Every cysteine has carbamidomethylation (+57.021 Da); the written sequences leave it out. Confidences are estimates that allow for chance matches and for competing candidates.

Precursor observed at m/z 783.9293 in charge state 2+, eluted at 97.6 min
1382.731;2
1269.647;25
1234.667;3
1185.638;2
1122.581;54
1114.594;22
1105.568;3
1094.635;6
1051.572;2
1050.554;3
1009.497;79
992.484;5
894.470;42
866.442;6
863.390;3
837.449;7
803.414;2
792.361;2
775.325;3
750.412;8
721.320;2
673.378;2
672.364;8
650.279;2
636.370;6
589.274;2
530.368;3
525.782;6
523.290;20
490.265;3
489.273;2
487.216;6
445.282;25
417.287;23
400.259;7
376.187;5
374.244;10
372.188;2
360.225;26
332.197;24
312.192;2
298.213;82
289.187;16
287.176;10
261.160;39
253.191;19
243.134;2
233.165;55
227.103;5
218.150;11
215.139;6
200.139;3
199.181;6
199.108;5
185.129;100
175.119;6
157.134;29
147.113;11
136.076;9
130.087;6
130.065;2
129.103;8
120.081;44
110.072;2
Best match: LALFIDGSNLYAAAK
ID confidence: very strong
Mods: none
Formula: C73H115N17O21
Matched intensity: 82%
Bonds covered: 13 of 14
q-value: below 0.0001
Taxon: Paracoccus denitrificans
Measured neutral mass: 1565.844 Da
Peak assignments:
m/z 120.081: imm F
m/z 129.103: y1-H2O
m/z 130.087: y1-NH3
m/z 136.076: imm Y
m/z 147.113: y1
m/z 157.134: a2
m/z 185.129: b2
m/z 200.139: y2-H2O
m/z 218.150: y2
m/z 233.165: internal-LF-CO
m/z 261.160: internal-LF
m/z 289.187: y3
m/z 298.213: b3
m/z 332.197: internal-ALF
m/z 360.225: y4
m/z 372.188: internal-GSNL
m/z 374.244: internal-LFI
m/z 376.187: internal-FID
m/z 417.287: a4
m/z 445.282: b4
m/z 489.273: internal-LFID
m/z 523.290: y5
m/z 636.370: y6
m/z 750.412: y7
m/z 837.449: y8
m/z 894.470: y9
m/z 1009.497: y10
m/z 1122.581: y11
m/z 1269.647: y12
m/z 1382.731: y13
Likely interfering peptide: EPRPESGIIALAPTIMPGETIR (3+, m/z 783.43): y1 175.119, b2 227.103, y6 672.364, y7 803.414, b8 866.442, b10 1050.554, y10 1114.594, y11 1185.638

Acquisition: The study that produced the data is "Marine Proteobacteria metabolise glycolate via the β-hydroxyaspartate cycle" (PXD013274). Origin (species): Paracoccus denitrificans PD1222. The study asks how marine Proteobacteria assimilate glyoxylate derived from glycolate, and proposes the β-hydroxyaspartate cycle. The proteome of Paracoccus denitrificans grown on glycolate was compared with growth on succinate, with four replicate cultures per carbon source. Experimental condition: strain: PD1222; material: cells; time: mid-exponential phase; extract: SDS lysate, tryptic peptides (SP3). The enzyme used for digestion was trypsin. Instrument: Q Exactive.